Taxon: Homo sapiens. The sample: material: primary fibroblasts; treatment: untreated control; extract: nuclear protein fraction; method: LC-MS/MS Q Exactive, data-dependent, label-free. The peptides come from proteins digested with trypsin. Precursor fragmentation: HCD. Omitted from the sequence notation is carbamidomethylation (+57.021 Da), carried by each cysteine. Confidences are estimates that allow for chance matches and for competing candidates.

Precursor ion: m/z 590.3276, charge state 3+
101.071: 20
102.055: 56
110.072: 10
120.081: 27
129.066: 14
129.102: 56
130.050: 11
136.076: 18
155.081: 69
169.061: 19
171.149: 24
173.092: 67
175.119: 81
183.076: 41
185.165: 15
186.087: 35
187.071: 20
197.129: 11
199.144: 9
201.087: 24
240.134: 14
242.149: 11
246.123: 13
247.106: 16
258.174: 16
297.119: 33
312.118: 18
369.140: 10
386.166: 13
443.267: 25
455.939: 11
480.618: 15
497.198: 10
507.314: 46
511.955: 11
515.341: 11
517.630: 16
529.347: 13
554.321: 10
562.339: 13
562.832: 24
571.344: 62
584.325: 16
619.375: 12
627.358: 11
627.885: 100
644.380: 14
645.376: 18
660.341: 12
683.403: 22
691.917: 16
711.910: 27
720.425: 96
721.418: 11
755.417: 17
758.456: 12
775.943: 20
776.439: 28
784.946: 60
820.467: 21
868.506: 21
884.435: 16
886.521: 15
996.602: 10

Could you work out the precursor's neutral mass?
The m/z less the proton mass (1.00728), all multiplied by 3, is 1767.961 Da.

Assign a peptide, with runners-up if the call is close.
EAEGQLQKLQEALRR
Confidence: very high

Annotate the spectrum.
101.07: imm(Q)
102.06: a1
169.06: internal EG-H2O
173.09: a2
175.12: y1
183.08: b2-H2O
186.09: internal GQ
187.07: internal EG
201.09: b2
242.15: internal QL
258.17: y4^2+
312.12: b3-H2O
369.14: b4-H2O
386.17: internal AEGQ
443.27: y7^2+
480.62: y12^3+
497.20: b5-H2O
507.31: y8^2+
515.34: y4
562.34: y9-H2O^2+
562.83: y9-NH3^2+
571.34: y9^2+
584.33: parent-H2O^3+
619.38: y10-NH3^2+
627.36: y5-NH3
627.89: y10^2+
644.38: y5
683.40: y11-NH3^2+
691.92: y11^2+
711.91: y12-NH3^2+
720.43: y12^2+
755.42: y6-NH3
775.94: y13-H2O^2+
776.44: y13-NH3^2+
784.95: y13^2+
820.47: y14^2+
868.51: y7-NH3
996.60: y8-NH3